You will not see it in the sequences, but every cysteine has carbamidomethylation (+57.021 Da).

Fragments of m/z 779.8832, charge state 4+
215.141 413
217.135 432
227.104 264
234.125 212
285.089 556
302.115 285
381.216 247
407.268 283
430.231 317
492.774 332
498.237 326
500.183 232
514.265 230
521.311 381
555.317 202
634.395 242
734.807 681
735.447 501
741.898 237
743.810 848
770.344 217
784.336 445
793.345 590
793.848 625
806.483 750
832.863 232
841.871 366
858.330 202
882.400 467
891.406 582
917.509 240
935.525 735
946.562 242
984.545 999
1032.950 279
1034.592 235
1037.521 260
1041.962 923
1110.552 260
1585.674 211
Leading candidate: ELCSACHN(+0.98)ERLDVPVWDVEATLNFLK, 80%
Neutral mass: 3115.504 Da
Fragment annotation:
215.14  a2
302.12  WD internal
407.27  y3
498.24  PVWD internal
514.27  N(+0.98)ERL internal
521.31  y4
634.40  y5
734.81  b12-18^2
735.45  y6
743.81  b12^2
784.34  b13-18^2
793.35  b13^2
793.85  b13^2+i
806.48  y7
832.86  b14-18^2
841.87  b14^2
858.33  b7
882.40  b15-18^2
891.41  b15^2
917.51  y8-18
935.53  y8
1032.95  b17-18^2
1034.59  y9
1041.96  b17^2
1585.67  b13

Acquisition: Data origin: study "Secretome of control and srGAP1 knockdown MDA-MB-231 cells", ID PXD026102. The analysed material came from Homo sapiens. Proteolysis was carried out with trypsin. Measurements were performed with Q Exactive HF as the instrument.